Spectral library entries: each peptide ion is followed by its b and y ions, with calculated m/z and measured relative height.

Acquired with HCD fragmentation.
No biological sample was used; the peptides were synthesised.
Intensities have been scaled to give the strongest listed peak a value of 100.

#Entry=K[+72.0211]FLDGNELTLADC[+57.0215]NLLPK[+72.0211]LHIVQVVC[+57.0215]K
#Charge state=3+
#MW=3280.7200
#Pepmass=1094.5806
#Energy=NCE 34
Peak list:
348.1918[100.0] [b2]
461.2758[67.0] [b3]
1090.5415[44.9] [b9]
147.1128[35.0] [y1]
576.3028[30.8] [b4]

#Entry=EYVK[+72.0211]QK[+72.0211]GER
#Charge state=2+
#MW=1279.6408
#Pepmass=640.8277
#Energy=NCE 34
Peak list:
889.4738[100.0] [y6]
689.3577[77.1] [y5]
988.5422[53.5] [y7]
561.2991[40.6] [y4]
361.1830[32.4] [y3]
293.1132[27.6] [b2]
175.1190[19.2] [y1]
445.2405[14.9] [y6(2+)]
494.7747[6.7] [y7(2+)]
304.1616[3.8] [y2]
392.1816[2.0] [b3]
592.2977[1.6] [b4]
1151.6055[1.5] [y8]
576.3064[1.3] [y8(2+)]
345.1825[0.8] [y5(2+)]
720.3563[0.5] [b5]

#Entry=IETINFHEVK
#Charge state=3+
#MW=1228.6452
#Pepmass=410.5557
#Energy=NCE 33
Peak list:
773.3940[100.0] [y6]
147.1128[74.9] [y1]
512.2827[59.2] [y4]
659.3511[38.6] [y5]
243.1339[27.1] [b2]
246.1812[25.1] [y2]
886.4781[22.9] [y7]
387.2007[8.0] [y6(2+)]
494.2665[6.8] [y8(2+)]
443.7427[6.1] [y7(2+)]
344.1816[3.0] [b3]

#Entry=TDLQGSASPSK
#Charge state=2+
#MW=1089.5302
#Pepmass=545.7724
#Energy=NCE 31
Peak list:
633.3203[100.0] [y7]
147.1128[73.0] [y1]
761.3788[62.7] [y8]
217.0819[58.7] [b2]
331.1976[34.2] [y3]
330.1660[18.8] [b3]
874.4629[16.5] [y9]
418.2296[15.6] [y4]
489.2667[13.8] [y5]
576.2988[9.8] [y6]
381.1931[9.7] [y8(2+)]
234.1448[7.7] [y2]
458.2245[6.4] [b4]
515.2460[6.3] [b5]
989.4898[3.2] [y10]
437.7351[1.7] [y9(2+)]

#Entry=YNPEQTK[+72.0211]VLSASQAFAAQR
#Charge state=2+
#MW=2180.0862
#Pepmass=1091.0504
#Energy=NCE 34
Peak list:
1036.5171[100.0] [y10]
1248.6696[72.8] [y12]
1149.6011[72.4] [y11]
175.1190[68.9] [y1]
1448.7856[34.1] [y13]
949.4850[33.8] [y9]
878.4479[30.6] [y8]
1549.8333[25.9] [y14]
278.1135[16.9] [b2]
1677.8918[14.2] [y15]

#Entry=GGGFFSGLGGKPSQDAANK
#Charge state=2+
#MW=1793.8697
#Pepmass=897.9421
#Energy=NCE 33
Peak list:
830.4003[100.0] [y8]
1072.5382[62.5] [y11]
261.1557[35.6] [y2]
172.0717[31.0] [b3]
319.1401[29.6] [b4]
1329.6757[27.4] [y14]
1242.6437[26.4] [y13]
403.2299[26.1] [y4]
147.1128[25.8] [y1]
665.3415[16.9] [y14(2+)]
332.1928[16.3] [y3]
1015.5167[13.0] [y10]
518.2569[12.7] [y5]
958.4952[12.3] [y9]
738.8757[10.6] [y15(2+)]
1476.7441[9.6] [y15]
1185.6222[8.9] [y12]
646.3155[7.6] [y6]
1534.7285[6.9] [b17]
723.3461[6.8] [b8]

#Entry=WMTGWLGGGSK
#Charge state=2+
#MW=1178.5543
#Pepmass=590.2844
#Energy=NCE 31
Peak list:
862.4418[100.0] [y9]
761.3940[59.7] [y8]
518.2933[43.5] [y6]
147.1128[39.9] [y1]
993.4822[35.1] [y10]
405.2092[33.1] [y5]
348.1878[31.6] [y4]
704.3726[23.9] [y7]
318.1271[20.6] [b2]
234.1448[9.5] [y2]
476.1962[8.9] [b4]
419.1747[8.8] [b3]
203.1082[8.6] [y5(2+)]
431.7245[3.3] [y9(2+)]
352.6899[2.5] [y7(2+)]
775.3596[1.5] [b6]
662.2755[1.3] [b5]
946.4240[0.8] [b9]